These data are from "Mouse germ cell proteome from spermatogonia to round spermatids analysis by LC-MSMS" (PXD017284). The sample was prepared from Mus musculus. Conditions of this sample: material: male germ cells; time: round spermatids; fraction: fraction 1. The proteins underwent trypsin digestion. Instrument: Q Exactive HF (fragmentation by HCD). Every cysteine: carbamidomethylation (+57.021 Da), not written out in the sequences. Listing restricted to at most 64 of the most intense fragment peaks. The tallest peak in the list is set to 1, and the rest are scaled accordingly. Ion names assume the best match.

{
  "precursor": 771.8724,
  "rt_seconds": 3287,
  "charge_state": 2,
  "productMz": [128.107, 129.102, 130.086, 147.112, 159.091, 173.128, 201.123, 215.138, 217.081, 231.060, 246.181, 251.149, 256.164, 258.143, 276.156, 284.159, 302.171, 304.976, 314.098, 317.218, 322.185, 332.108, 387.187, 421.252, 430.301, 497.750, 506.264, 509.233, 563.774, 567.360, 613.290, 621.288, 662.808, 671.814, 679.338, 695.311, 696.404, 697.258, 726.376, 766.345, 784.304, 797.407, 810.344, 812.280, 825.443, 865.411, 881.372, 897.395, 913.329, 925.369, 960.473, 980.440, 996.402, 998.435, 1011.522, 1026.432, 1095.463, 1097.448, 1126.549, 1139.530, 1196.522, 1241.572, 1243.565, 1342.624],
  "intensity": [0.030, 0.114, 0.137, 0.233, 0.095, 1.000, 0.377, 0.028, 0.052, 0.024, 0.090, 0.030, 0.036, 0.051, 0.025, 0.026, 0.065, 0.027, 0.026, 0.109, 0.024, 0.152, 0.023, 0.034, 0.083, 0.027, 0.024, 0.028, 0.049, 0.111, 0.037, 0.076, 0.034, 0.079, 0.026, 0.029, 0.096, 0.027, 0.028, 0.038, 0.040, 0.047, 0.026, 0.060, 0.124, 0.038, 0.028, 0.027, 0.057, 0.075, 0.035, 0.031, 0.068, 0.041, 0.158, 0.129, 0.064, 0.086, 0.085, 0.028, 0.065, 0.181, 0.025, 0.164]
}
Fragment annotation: y1-H2O 129.102 | y1-NH3 130.086 | y1 147.112 | immonium W 159.091 | a2 173.128 | b2 201.123 | int(LT) 215.138 | int(TN(+0.98)) 217.081 | int(N(+0.98)D) 231.060 | y2 246.181 | int(HL) 251.149 | b3-H2O 284.159 | b3 302.171 | int(TN(+0.98)D-H2O) 314.098 | y3 317.218 | int(HLA) 322.185 | int(TN(+0.98)D) 332.108 | int(HLAV) 421.252 | y4 430.301 | y8-NH3++ 497.750 | y8++ 506.264 | int(EEHL) 509.233 | y9++ 563.774 | y5 567.360 | y10++ 621.288 | y11-H2O++ 662.808 | y11++ 671.814 | y6 696.404 | y7 825.443 | y8 1011.522 | y9 1126.549 | y10 1241.572 | y11 1342.624
Putative IDs:
  SLTN(+0.98)DWEEHLAVK, high
Mods: deamidation on N4
Elemental formula: C68H103N17O24
Theoretical neutral mass: 1541.7362 Da
Share of listed intensity explained: 74%
Bond coverage: 11 of 12
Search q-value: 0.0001
From protein: Heat shock protein HSP 90-alpha (Hsp90aa1, P07901)
Organism: Mus musculus